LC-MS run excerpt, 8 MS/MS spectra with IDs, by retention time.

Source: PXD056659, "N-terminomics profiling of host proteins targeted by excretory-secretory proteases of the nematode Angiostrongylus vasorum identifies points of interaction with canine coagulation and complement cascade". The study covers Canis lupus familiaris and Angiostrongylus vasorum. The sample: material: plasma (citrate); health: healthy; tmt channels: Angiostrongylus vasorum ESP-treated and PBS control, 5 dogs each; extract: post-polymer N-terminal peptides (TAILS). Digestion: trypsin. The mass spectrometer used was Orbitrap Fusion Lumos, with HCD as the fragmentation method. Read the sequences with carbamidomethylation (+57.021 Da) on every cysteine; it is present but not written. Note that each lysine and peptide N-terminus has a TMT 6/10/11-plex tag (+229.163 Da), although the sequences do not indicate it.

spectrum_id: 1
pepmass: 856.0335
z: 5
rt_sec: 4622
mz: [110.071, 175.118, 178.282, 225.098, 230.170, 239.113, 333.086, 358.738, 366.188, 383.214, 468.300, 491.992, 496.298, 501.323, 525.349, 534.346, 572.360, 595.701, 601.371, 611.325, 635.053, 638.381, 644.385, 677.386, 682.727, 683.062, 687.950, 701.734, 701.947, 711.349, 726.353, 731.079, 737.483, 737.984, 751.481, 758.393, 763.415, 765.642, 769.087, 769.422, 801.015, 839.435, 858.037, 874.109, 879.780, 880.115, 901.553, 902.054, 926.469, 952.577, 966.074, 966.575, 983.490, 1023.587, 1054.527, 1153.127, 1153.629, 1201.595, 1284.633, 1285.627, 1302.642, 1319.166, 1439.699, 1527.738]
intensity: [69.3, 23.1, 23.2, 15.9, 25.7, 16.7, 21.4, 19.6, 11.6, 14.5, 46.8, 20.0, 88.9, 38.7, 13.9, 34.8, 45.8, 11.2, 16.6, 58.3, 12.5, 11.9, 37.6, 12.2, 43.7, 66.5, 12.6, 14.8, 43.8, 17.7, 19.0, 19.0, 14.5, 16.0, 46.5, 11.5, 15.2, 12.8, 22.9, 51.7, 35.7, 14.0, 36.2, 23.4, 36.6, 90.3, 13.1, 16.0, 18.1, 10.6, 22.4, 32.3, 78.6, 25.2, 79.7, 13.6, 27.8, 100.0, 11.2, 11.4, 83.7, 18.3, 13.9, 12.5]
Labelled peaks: 175.118: y1, 383.214: y3, 496.298: y4, 611.325: y5, 726.353: y6, 839.435: y7, 926.469: y8, 983.490: y9, 1054.527: y10, 1201.595: y11, 1302.642: y12, 1439.699: y13, 358.738: b2^2, 701.947: b6^2, 468.300: b6^3, 751.481: b7^2, 501.323: b7^3, 801.015: b8^2, 534.346: b8^3, 858.037: b9^2, 572.360: b9^3, 901.553: b10^2, 601.371: b10^3, 966.074: b11^2, 644.385: b11^3, 1023.587: b12^2, 682.727: b12^3, 701.734: b13^3, 1153.127: b15^2, 769.087: b15^3, 1319.166: b18^2, 879.780: b18^3, 366.188: y3-NH3, 1284.633: y12-H2O, 1285.627: y12-NH3, 711.349: y13-H2O^2, 225.098: SH internal, 239.113: HT internal, 333.086: DCG internal, 110.071: H immonium, 230.170: cleaved tag, 683.062: b12^3 isotope, 769.422: b15^3 isotope, 880.115: b18^3 isotope, 902.054: b10^2 isotope, 966.575: b11^2 isotope, 1153.629: b15^2 isotope
Peptide: KEVTKEVVNSEDGSDCGDLSHTFAGSLDDLHAR (0.99)
Calculated monoisotopic mass: 4275.1322 Da
Mass error: -0.3 ppm
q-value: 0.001
From protein: Fibrinogen alpha chain (FGA, A0A8I3NBI4)

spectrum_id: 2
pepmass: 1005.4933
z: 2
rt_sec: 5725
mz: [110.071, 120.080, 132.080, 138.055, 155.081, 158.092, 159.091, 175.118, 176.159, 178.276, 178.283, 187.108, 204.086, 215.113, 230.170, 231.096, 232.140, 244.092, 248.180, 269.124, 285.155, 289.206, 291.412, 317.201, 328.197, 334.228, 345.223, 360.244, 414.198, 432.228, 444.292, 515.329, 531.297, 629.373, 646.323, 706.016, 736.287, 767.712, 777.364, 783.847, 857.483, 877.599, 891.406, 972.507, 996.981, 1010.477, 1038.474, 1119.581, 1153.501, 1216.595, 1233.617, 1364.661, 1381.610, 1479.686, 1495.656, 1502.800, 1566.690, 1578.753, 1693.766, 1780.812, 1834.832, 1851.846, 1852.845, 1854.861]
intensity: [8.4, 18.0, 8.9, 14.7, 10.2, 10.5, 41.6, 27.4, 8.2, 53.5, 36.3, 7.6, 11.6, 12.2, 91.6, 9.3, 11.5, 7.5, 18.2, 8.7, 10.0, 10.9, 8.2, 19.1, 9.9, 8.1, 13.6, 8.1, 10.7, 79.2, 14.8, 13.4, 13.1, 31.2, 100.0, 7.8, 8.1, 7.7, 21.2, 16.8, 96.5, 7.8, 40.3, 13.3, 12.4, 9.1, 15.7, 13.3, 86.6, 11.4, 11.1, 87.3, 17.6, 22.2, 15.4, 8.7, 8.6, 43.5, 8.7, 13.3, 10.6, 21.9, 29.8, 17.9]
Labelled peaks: 175.118: y1, 232.140: y2, 345.223: y3, 444.292: y4, 515.329: y5, 629.373: y6, 857.483: y8, 972.507: y9, 1119.581: y10, 1233.617: y11, 1364.661: y12, 1479.686: y13, 1578.753: y14, 317.201: b1, 432.228: b2, 531.297: b3, 646.323: b4, 777.364: b5, 891.406: b6, 1038.474: b7, 1153.501: b8, 1381.610: b10, 1495.656: b11, 1566.690: b12, 158.092: y1-NH3, 215.113: y2-NH3, 328.197: y3-NH3, 1216.595: y11-NH3, 289.206: a1, 1010.477: a7, 996.981: p-NH3^2, 244.092: EN internal, 285.155: NAV internal, 414.198: VENA internal, 120.080: F immonium, 230.170: cleaved tag
Peptide: SDVDMNFDVENAVLGR (0.99)
Calculated monoisotopic mass: 2008.9727 Da
Mass error: -0.3 ppm
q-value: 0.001

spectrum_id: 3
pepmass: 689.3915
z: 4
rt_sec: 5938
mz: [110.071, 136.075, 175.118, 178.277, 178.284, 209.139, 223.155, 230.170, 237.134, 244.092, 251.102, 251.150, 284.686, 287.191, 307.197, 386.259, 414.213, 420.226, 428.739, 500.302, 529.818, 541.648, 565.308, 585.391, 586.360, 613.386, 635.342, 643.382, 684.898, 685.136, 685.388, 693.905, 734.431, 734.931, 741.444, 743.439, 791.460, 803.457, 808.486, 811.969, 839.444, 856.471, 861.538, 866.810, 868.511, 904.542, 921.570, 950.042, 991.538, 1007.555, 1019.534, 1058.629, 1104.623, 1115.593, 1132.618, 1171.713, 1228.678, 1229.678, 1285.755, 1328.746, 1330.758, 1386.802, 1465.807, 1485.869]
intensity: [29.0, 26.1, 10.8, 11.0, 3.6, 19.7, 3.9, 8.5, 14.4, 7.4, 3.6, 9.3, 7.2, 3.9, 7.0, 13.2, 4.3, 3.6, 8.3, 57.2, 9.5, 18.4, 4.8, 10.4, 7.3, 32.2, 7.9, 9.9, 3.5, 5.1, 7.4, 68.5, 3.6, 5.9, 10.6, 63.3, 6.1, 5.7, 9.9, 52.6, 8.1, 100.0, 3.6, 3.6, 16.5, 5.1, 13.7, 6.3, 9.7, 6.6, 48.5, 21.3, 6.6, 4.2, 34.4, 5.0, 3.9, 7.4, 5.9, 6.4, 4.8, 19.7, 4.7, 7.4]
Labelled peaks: 175.118: y1, 808.486: y4, 921.570: y5, 1058.629: y6, 529.818: y6^2, 1171.713: y7, 586.360: y7^2, 1285.755: y8, 643.382: y8^2, 1386.802: y9, 693.905: y9^2, 1485.869: y10, 743.439: y10^2, 811.969: y11^2, 541.648: y11^3, 868.511: y12^2, 950.042: y13^2, 1007.555: y14^2, 287.191: b1, 386.259: b2, 500.302: b3, 613.386: b4, 741.444: b5, 856.471: b6, 1019.534: b7, 1132.618: b8, 635.342: b9^2, 791.460: y4-NH3, 904.542: y5-NH3, 685.388: y9-NH3^2, 734.431: y10-H2O^2, 734.931: y10-NH3^2, 803.457: y11-NH3^2, 839.444: b6-NH3, 1115.593: b8-NH3, 585.391: a4, 991.538: a7, 1104.623: a8, 685.136: p-NH3^4, 209.139: HV-CO internal, 223.155: LH-CO internal, 237.134: HV internal, 244.092: QD internal, 251.150: LH internal, 414.213: YLH internal, 110.071: H immonium, 136.075: Y immonium, 230.170: cleaved tag
Peptide: GVNLQDYLHVTNIHLFKER (0.99)
Calculated monoisotopic mass: 2753.5383 Da
Mass error: -0.5 ppm
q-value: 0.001

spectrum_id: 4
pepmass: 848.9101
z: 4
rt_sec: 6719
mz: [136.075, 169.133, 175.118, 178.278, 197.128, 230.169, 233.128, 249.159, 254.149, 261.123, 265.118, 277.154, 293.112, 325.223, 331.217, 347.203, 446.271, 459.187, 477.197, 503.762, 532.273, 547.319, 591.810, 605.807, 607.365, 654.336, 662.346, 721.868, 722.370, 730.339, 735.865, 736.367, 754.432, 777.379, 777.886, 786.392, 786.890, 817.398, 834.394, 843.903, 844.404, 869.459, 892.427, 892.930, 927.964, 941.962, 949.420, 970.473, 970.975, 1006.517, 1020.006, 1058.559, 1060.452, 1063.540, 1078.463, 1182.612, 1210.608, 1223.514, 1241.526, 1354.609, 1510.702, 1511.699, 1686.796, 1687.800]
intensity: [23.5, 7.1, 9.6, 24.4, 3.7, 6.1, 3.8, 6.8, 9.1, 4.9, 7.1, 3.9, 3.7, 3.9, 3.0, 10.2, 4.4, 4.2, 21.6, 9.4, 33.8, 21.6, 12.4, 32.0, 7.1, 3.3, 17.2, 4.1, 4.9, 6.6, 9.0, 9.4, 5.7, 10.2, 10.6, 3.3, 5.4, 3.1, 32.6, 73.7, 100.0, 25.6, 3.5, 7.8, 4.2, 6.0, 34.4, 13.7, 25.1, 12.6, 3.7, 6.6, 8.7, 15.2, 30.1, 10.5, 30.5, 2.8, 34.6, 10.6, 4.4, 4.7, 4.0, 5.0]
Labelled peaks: 175.118: y1, 347.203: y3, 446.271: y4, 547.319: y5, 662.346: y6, 777.379: y7, 834.394: y8, 949.420: y9, 1078.463: y10, 1241.526: y11, 1354.609: y12, 1510.702: y14, 331.217: b1, 607.365: b3, 754.432: b4, 869.459: b5, 1006.517: b6, 503.762: b6^2, 1063.540: b7, 532.273: b7^2, 1210.608: b8, 605.807: b8^2, 654.336: b9^2, 735.865: b10^2, 786.392: b11^2, 1686.796: b12, 843.903: b12^2, 892.427: b13^2, 941.962: b14^2, 970.473: b15^2, 1020.006: b16^2, 1060.452: y10-H2O, 1223.514: y11-H2O, 1182.612: a8, 844.404: p-H2O^4, 169.133: PV-CO internal, 197.128: PV internal, 233.128: PY-CO internal, 249.159: YI-CO internal, 254.149: PVG internal, 261.123: PY internal, 265.118: YT internal, 277.154: YI internal, 293.112: YE internal, 477.197: PYTD internal, 136.075: Y immonium, 230.169: cleaved tag, 736.367: b10^2 isotope, 786.890: b11^2 isotope, 970.975: b15^2 isotope, 1511.699: y14 isotope, 1687.800: b12 isotope
Peptide: TYIFDHGFPYTDPVGVLYEDGDDTVATR (0.99)
Calculated monoisotopic mass: 3391.6088 Da
Mass error: +0.7 ppm
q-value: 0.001
From protein: Phosphatidylcholine-sterol acyltransferase (SLC12A4, A0A8C0SJ23)

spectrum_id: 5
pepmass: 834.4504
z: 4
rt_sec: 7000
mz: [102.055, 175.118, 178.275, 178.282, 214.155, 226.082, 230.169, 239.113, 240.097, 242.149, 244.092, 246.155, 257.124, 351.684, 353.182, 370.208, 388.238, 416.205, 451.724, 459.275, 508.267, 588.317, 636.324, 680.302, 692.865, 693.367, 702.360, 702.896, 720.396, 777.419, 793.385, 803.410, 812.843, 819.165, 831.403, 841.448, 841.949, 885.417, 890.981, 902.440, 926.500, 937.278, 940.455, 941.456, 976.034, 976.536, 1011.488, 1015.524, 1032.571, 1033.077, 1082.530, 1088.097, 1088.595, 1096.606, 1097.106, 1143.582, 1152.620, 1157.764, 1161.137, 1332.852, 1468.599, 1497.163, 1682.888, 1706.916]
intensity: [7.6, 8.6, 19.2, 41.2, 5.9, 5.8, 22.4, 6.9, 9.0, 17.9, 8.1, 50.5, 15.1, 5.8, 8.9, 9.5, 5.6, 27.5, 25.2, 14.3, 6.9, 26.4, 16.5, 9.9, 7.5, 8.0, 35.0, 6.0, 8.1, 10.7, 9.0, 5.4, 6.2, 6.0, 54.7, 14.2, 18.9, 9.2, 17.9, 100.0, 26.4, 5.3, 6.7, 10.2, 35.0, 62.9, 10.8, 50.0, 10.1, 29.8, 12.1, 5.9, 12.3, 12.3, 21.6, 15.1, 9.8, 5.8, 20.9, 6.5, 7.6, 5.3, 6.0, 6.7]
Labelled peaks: 175.118: y1, 246.155: y2, 680.302: y6, 793.385: y7, 940.455: y8, 1011.488: y9, 1082.530: y10, 720.396: y11^2, 777.419: y12^2, 841.448: y13^2, 890.981: y14^2, 926.500: y15^2, 976.034: y16^2, 1032.571: y17^2, 1096.606: y18^2, 388.238: b2, 459.275: b3, 588.317: b4, 702.360: b5, 831.403: b6, 902.440: b7, 1015.524: b8, 1143.582: b9, 1088.097: y18-NH3^2, 885.417: b7-NH3, 803.410: a6, 214.155: LQ-CO internal, 226.082: EN-H2O internal, 242.149: LQ internal, 244.092: EN internal, 257.124: QQ internal, 370.208: LQQ internal, 102.055: E immonium, 230.169: cleaved tag, 841.949: y13^2 isotope, 976.536: y16^2 isotope, 1088.595: y18-NH3^2 isotope, 1097.106: y18^2 isotope
Peptide: SAAENEALQQLVAVQNKAAFLSMTDAR (0.99)
Calculated monoisotopic mass: 3333.7757 Da
Mass error: -1.0 ppm
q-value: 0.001
From protein: Surfactant protein D (SFTPD, A0A8C0LX87)

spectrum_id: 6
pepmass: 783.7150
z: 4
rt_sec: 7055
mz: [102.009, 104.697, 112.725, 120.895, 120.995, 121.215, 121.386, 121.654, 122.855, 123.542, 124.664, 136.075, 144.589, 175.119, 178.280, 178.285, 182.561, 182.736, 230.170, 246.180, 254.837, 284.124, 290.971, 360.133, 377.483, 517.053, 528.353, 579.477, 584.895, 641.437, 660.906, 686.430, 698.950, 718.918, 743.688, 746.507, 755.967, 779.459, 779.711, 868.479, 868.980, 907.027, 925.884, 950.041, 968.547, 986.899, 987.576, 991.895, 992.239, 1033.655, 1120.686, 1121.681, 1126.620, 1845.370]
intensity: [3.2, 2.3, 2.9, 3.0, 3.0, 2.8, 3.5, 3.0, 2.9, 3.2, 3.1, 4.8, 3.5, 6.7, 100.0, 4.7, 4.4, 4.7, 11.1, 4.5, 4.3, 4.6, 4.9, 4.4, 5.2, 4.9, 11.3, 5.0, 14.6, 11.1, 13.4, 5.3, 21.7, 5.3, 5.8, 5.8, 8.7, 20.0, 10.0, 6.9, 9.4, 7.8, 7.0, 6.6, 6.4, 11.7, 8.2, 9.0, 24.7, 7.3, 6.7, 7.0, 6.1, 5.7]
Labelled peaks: 175.119: y1, 746.507: y4, 1033.655: y7, 1120.686: y8, 660.906: y10^2, 868.479: y13^2, 528.353: b5^2, 584.895: b6^2, 641.437: b7^2, 698.950: b8^2, 755.967: b9^2, 950.041: b12^2, 779.459: p-NH3^4, 230.170: cleaved tag, 779.711: p-NH3^4 isotope, 868.980: y13^2 isotope, 1121.681: y8 isotope
Peptide: QLNLKLLDNWDSLSSTVTKLR (0.99)
Calculated monoisotopic mass: 3130.8323 Da
Mass error: -0.4 ppm
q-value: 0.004
From protein: Apolipoprotein A-I (APOA1, P02648)

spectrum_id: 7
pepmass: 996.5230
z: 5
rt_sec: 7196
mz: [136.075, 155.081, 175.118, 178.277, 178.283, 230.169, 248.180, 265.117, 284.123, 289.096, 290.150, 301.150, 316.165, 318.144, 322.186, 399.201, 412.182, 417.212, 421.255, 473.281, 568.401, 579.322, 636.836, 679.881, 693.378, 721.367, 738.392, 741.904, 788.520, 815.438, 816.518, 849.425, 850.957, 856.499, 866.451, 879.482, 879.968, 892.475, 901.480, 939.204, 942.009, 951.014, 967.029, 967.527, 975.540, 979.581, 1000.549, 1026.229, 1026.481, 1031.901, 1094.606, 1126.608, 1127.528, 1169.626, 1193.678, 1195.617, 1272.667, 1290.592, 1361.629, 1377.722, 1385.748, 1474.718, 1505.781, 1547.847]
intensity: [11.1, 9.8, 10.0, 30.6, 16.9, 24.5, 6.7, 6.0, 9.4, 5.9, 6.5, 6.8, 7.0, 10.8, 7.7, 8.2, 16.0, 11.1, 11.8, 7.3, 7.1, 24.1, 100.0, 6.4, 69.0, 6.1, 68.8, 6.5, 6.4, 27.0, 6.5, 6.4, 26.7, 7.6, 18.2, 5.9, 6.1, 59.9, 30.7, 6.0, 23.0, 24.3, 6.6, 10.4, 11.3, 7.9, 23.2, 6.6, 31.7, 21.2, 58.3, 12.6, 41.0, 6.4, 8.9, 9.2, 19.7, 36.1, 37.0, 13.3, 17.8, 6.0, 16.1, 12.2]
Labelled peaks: 175.118: y1, 322.186: y2, 421.255: y3, 738.392: y6, 866.451: y7, 1026.481: y8, 1127.528: y9, 1290.592: y10, 1361.629: y11, 1474.718: y12, 473.281: b4^2, 579.322: b6^2, 1272.667: b7, 636.836: b7^2, 1385.748: b8, 693.378: b8^2, 741.904: b9^2, 815.438: b10^2, 850.957: b11^2, 901.480: b12^2, 951.014: b13^2, 1000.549: b14^2, 856.499: b17^3, 939.204: b19^3, 1031.901: b21^3, 721.367: y6-NH3, 849.425: y7-NH3, 892.475: b12-H2O^2, 942.009: b13-H2O^2, 155.081: PG internal, 265.117: YT internal, 284.123: PGE internal, 289.096: CQ internal, 316.165: PFA internal, 318.144: PGY internal, 412.182: PGEQ internal, 417.212: PFAT internal, 568.401: PLK internal, 816.518: PLKTF internal, 979.581: PLKTFY internal, 136.075: Y immonium, 230.169: cleaved tag
Peptide: TCPKPDDIPFATVVPLKTFYDPGEQIAYTCQPGYVFR (0.99)
Calculated monoisotopic mass: 4977.5694 Da
Mass error: +1.9 ppm
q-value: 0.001
From protein: Beta-2-glycoprotein 1 (APOH, P33703)

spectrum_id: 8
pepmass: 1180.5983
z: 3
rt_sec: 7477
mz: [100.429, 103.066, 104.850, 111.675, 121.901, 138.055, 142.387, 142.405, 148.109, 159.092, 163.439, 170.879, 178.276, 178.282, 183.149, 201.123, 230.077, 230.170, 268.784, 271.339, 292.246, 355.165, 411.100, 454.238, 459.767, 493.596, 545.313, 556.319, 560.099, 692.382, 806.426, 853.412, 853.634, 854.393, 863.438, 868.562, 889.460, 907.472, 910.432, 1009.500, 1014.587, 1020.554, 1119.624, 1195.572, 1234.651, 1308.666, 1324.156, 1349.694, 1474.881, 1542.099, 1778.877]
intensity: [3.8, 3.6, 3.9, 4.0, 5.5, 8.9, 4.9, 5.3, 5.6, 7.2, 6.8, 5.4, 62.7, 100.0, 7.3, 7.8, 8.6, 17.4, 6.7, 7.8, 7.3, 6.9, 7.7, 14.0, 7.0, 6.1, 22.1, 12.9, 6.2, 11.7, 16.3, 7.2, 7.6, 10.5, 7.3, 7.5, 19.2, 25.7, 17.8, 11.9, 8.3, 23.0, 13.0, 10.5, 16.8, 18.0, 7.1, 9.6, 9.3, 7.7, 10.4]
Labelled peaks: 556.319: y5, 853.412: y7, 910.432: y8, 1009.500: y9, 1195.572: y10, 1308.666: y11, 545.313: b3, 692.382: b4, 806.426: b5, 907.472: b6, 1020.554: b7, 1119.624: b8, 1234.651: b9, 159.092: W immonium, 230.170: cleaved tag
Peptide: SLDFNTLVDNISVDPVTGDLWVGCHPNGIR (0.90)
Calculated monoisotopic mass: 3538.7718 Da
Mass error: +0.4 ppm
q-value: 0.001
From protein: Paraoxonase (PON1, A0A8C0NUH5)